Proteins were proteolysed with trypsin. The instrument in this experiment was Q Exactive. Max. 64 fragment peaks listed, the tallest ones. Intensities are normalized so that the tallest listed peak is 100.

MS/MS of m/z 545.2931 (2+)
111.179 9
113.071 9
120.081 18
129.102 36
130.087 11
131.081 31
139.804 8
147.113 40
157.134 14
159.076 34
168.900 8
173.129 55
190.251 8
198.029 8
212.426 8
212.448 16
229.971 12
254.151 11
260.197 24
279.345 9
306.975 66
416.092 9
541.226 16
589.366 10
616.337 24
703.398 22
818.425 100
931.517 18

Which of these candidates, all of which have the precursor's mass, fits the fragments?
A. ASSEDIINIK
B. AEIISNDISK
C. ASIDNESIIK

C.

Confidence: 99%
Peak assignments:
y1: 147.113
y2: 260.197
y6: 703.398
y7: 818.425
y8: 931.517
b2: 159.076
y1-H2O: 129.102
y1-NH3: 130.087
b3-H2O: 254.151
a2: 131.081